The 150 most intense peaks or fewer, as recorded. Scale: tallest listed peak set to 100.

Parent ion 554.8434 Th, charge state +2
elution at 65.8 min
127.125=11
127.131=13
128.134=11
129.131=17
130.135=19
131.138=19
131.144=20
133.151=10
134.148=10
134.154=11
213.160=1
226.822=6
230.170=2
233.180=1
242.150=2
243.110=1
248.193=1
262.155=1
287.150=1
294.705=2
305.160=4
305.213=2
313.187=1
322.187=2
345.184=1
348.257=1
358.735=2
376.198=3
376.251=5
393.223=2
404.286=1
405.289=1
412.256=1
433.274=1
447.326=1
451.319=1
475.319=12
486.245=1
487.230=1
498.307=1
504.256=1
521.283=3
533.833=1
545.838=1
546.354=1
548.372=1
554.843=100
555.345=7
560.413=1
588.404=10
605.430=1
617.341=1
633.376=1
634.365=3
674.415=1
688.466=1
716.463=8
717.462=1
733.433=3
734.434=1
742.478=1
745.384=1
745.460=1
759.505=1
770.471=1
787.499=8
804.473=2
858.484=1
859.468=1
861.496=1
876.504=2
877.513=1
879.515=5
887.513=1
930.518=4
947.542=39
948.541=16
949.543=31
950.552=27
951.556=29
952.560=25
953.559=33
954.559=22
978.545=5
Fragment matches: 322.19 is y2 | 393.22 is y3 | 521.28 is y4 | 634.37 is y5 | 733.43 is y6 | 376.25 is b1 | 475.32 is b2 | 588.40 is b3 | 716.46 is b4 | 787.50 is b5 | 305.16 is y2-NH3 | 376.20 is y3-NH3 | 504.26 is y4-NH3 | 617.34 is y5-NH3 | 770.47 is b5-NH3 | 348.26 is a1 | 447.33 is a2 | 560.41 is a3 | 688.47 is a4 | 759.51 is a5 | 545.84 is parent-H2O²⁺ | 554.84 is parent²⁺ | 313.19 is LQA internal | 412.26 is VLQA internal | 305.21 is cleaved tag | 127.13 is tag reporter | 127.13 is tag reporter | 128.13 is tag reporter | 129.13 is tag reporter | 130.14 is tag reporter | 131.14 is tag reporter | 131.14 is tag reporter | 133.15 is tag reporter | 134.15 is tag reporter | 134.15 is tag reporter | 555.35 is parent²⁺ isotope | 717.46 is b4 isotope | 734.43 is y6 isotope
Ranked matches: {"[TMTpro]-AVLQAFR": "99%"}
Theoretical neutral mass: 1107.6725 Da | Share of listed intensity explained: 54% | Bond coverage: 5 of 6 | Protein match: UDP-N-acetylmuramate--L-alanine ligase (murC, P61676) | Taxon: Bdellovibrio bacteriovorus | Precursor neutral mass: 1107.672 Da

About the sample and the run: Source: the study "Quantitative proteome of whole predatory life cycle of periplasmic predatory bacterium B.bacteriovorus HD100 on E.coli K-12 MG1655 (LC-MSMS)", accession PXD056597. The sample was taken from Bdellovibrio bacteriovorus HD100. Recorded for this sample: strain: HD100 and K-12 MG1655; material: cell pellet; genotype: wild type; medium: Ca/HEPES buffer. The enzyme used for digestion was trypsin. Acquired on Orbitrap Fusion Lumos.